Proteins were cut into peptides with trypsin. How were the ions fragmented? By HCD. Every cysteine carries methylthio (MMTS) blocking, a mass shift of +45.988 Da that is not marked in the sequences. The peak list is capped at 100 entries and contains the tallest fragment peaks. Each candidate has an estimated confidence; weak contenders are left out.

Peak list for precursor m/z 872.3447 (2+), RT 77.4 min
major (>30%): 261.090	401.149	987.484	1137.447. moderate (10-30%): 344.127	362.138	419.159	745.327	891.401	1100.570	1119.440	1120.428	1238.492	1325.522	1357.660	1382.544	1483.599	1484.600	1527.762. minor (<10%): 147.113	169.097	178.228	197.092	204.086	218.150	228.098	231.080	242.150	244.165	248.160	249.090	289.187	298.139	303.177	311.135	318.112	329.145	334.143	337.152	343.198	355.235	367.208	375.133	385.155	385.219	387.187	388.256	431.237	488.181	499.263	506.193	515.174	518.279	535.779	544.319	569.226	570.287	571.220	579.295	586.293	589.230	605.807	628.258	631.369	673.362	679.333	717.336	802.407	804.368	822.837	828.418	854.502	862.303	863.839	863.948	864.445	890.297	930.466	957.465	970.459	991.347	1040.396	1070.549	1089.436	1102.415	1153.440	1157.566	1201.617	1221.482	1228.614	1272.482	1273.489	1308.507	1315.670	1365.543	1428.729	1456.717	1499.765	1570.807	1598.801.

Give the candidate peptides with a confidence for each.
[Acetyl]-AM[Oxidation]TGSTPCSSMSNHTK
Reliability: 99%
Close rivals: none in contention

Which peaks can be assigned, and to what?
y1 at 147.113 | b2-CH4SO at 197.092 | internal M[Oxidation]T-H2O at 231.080 | y2 at 248.160 | internal M[Oxidation]T at 249.090 | b2 at 261.090 | b3-CH4SO at 298.139 | a3 at 334.143 | b3-H2O at 344.127 | b3 at 362.138 | y3-H2O at 367.208 | y3 at 385.219 | b4-H2O at 401.149 | b4 at 419.159 | b5-H2O at 488.181 | y4 at 499.263 | b5 at 506.193 | y10++ at 569.226 | y5 at 586.293 | b6-H2O at 589.230 | y6 at 717.336 | y7 at 804.368 | parent-NH3++ at 863.839 | y8 at 891.401 | y9 at 1040.396 | y10-H2O at 1119.440 | y10-NH3 at 1120.428 | y10 at 1137.447 | y11-NH3 at 1221.482 | y11 at 1238.492 | y12-NH3 at 1308.507 | y12 at 1325.522 | y13 at 1382.544 | y14 at 1483.599 | y14 isotope at 1484.600

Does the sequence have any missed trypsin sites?
The peptide contains none.

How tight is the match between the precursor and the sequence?
The expected m/z is 872.3439, making the error +0.9 ppm.